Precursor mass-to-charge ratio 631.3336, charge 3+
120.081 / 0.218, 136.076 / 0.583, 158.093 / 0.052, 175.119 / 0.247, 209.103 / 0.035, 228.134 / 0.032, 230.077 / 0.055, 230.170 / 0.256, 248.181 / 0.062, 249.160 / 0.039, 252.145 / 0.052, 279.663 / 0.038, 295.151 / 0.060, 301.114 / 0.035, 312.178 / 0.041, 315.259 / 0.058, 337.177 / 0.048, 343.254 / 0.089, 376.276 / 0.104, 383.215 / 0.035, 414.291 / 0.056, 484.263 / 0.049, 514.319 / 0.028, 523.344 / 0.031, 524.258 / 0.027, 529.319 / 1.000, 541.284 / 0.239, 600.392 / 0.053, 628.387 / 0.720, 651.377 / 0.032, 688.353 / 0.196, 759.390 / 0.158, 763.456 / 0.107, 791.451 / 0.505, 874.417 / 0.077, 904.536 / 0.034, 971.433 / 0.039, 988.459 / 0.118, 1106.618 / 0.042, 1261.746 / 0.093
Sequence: [TMT6plex]-LADLYVNDAFGTAHR [99%]
Molecular formula: C82[13C]4H131N22[15N]O25
Monoisotopic mass: 1890.9791 Da
Precursor mass error: -0.1 ppm
Observed mass: 1890.979 Da
Marked peaks: 529.319: b3, 136.076: imm. Y, 230.170: whole tag, 175.119: y1, 541.284: y5, 120.081: imm. F, 688.353: y6, 759.390: y7, 988.459: y9, 343.254: b1, 874.417: y8, 295.151: y2-NH3, 315.259: a1, 414.291: b2, 230.077: internal ND, 158.093: y1-NH3, 484.263: y4, 312.178: y2, 971.433: y9-NH3, 301.114: internal NDA, 209.103: internal AH, 383.215: y3, 904.536: b6, 524.258: y5-NH3

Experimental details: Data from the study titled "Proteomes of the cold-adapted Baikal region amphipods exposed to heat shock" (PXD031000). Digested with trypsin. The instrument in this experiment was Q Exactive. These are deconvoluted peaks, so an ion of higher charge, the precursor included, can appear at its 1+ m/z.